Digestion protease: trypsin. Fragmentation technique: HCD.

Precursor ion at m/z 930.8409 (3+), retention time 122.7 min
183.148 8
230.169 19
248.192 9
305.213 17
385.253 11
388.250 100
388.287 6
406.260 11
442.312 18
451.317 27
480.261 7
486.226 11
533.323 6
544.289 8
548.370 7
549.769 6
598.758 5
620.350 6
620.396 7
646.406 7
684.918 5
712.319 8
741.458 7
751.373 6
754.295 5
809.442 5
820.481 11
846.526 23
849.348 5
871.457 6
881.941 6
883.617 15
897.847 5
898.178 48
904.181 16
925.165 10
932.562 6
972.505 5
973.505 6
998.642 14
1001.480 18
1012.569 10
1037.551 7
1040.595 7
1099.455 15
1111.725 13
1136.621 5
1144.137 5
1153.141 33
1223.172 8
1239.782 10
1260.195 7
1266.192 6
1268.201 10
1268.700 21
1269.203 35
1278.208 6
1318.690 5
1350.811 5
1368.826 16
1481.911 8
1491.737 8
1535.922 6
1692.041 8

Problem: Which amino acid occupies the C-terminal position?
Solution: Lysine, i.e. K.

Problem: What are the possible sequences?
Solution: {"(tmtpro)-T(ph)PESEGNPLLEQLDK(tmtpro)K(tmtpro)": 0.98}

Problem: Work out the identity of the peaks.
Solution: 305.213 intact tag; 442.312 y2^2+; 451.317 y1; 486.226 b1; 620.396 y5^2+; 684.918 y6^2+; 712.319 b3; 741.458 y7^2+; 846.526 y9^2+; 883.617 y2; 898.178 prec-98^3+; 925.165 prec-17^3+; 998.642 y3; 1001.480 b7-98; 1099.455 b7; 1111.725 y4; 1144.137 y15-18^2+; 1153.141 y15^2+; 1239.782 y5; 1350.811 y6-18; 1368.826 y6; 1481.911 y7; 1692.041 y9

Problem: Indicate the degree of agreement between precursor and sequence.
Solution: Using the theoretical m/z of 930.8417, one obtains an error of -0.9 ppm.

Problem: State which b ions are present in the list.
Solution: b1, b3 and b7.

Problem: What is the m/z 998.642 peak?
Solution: m/z 998.642 is due to y3, that is, the last 3 residues (DKK), charge 1+.

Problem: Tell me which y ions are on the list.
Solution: y1, y2, y3, y4, y5, y6, y7, y9 and y15.